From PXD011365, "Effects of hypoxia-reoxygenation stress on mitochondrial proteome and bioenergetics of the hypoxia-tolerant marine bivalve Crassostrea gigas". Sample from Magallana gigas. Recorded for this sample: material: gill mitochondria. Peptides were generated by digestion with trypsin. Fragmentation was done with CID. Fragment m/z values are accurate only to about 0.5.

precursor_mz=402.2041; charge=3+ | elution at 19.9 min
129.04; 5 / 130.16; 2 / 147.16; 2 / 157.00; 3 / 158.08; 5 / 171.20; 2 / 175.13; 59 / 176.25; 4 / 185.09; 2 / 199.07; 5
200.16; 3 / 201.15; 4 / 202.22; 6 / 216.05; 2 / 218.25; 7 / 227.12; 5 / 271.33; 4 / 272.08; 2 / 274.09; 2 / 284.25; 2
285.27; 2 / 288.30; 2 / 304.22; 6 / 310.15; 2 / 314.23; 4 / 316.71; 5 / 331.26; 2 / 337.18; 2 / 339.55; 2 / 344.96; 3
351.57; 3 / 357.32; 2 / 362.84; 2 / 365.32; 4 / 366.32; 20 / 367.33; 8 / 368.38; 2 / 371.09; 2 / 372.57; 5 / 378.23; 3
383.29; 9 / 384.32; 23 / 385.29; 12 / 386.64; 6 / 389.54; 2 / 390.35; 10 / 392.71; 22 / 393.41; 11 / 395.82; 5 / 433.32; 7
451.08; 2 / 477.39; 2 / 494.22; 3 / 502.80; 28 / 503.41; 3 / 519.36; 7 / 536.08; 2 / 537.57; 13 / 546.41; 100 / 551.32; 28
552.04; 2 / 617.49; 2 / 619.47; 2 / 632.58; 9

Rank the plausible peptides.
LSKEQWEER
Confidence: probable, 95%

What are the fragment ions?
175.13 = y1 | 201.15 = b2 | 304.22 = y2 | 433.32 = y3 | 502.80 = y7++ | 537.57 = y8-H2O++ | 546.41 = y8++

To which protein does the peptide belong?
Radixin (CGI_10017309, K1PUJ1), residues 180 to 188 (other genes whose proteins hold it: 4).